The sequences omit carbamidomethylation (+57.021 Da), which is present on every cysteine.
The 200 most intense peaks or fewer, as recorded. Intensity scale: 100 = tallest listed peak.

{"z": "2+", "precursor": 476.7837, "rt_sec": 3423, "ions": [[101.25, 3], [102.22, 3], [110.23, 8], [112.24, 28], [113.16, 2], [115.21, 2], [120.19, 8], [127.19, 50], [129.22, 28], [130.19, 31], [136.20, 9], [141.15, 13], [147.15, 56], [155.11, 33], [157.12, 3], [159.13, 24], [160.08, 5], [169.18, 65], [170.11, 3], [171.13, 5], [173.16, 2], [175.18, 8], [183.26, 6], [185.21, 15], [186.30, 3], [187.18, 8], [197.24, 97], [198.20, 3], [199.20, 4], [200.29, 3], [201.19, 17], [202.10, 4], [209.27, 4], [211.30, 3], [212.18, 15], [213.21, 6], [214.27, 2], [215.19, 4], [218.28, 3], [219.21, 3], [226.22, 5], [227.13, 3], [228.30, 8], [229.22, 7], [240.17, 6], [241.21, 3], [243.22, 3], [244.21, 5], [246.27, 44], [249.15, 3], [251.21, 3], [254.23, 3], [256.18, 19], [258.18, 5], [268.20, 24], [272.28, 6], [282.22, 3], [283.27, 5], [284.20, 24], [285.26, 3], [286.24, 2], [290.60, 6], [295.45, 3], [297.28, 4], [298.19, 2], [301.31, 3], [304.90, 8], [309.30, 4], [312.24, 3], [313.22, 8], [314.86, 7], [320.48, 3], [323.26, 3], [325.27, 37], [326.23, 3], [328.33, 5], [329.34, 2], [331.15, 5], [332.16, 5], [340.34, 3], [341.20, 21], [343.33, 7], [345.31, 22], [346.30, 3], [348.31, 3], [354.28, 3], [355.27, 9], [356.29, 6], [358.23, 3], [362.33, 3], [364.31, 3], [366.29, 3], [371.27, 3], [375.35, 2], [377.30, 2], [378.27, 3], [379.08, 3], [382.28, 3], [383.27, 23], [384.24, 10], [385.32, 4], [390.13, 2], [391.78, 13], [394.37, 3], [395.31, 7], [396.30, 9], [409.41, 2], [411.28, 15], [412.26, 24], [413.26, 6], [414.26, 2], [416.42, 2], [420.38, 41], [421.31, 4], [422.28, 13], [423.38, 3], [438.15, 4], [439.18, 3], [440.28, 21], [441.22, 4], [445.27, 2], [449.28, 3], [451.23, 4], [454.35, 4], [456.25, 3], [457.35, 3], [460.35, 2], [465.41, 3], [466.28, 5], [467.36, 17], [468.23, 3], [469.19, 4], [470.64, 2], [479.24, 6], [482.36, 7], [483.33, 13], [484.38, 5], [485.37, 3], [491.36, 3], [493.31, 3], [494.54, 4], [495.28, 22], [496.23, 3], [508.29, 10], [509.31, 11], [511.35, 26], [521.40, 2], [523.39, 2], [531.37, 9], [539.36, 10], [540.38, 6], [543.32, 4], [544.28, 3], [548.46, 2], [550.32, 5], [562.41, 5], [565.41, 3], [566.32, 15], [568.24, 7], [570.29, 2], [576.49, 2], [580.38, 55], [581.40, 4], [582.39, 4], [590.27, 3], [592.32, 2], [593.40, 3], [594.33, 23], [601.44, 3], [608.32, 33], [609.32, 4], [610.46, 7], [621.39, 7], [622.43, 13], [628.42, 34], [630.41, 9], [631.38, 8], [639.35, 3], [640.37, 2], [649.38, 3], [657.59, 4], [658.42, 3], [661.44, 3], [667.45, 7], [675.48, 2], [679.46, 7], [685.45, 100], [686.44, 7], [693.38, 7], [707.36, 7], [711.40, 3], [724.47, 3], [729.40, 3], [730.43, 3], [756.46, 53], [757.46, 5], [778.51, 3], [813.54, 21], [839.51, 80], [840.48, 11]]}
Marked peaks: a1 (112.24) | y1-H2O (129.22) | y1 (147.15) | imm(W) (159.13) | a2 (169.18) | b2 (197.24) | a3 (240.17) | y2 (246.27) | b3 (268.20) | b4 (325.27) | y3 (345.31) | b5 (422.28) | b5 isotope (423.38) | y4 (531.37) | b6 (608.32) | b6 isotope (609.32) | y5 (628.42) | y6 (685.45) | y6 isotope (686.44) | y7 (756.46) | y7 isotope (757.46) | y8 (813.54)
Likeliest peptide: (+26.02)-IGAGPWVVK
Probability: 85%
Error: -1.4 ppm
Matched intensity: 35%
Bond coverage: 8 of 8
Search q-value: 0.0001
Neutral mass: 951.553 Da
Order not shown by the fragments: none

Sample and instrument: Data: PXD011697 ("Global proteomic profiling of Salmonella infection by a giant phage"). Recorded for this sample: organism: Salmonella enterica serovar Typhimurium; material: cells; medium: M9CA medium with glucose. The proteins underwent trypsin digestion. Instrument for these spectra: Orbitrap Fusion Lumos. Fragment m/z values are accurate only to about 0.5.